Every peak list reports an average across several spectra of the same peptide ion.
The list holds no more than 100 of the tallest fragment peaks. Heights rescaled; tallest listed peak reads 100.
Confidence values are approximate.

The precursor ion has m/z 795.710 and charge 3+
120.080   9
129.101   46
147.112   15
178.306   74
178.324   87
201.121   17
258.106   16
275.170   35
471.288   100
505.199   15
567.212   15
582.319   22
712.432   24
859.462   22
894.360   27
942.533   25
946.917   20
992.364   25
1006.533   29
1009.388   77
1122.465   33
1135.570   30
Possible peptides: {"GGEHADNNVDIQEFM(+15.99)IQPVGAK": 0.99}
Modified residues: oxidation on M15
Elemental formula: C101H157N29O36S
Theoretical neutral mass: 2384.1067 Da
Intensity explained: 76%
Protein match: Enolase (eno, P0A6P9)
Location: 156-177
Protein's organism: Escherichia coli
Order taken from the database: G1-D6, N7-V9, I16-Q17, P18-V19, G20-A21
Peak annotations: 120.080 is Imm-F | 129.101 is y1-H2O | 147.112 is y1 | 201.121 is y2-NH3 | 258.106 is QE internal | 275.170 is y3 | 471.288 is y5 | 505.199 is b10++ | 567.212 is b6 | 582.319 is y6-NH3 | 712.432 is y7 | 859.462 is y8 | 894.360 is b9 | 942.533 is y9-CH4SO | 992.364 is b10-NH3 | 1006.533 is y9 | 1009.388 is b10 | 1122.465 is b11 | 1135.570 is y10

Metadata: Sample organism: Escherichia coli. Fragmentation used: HCD.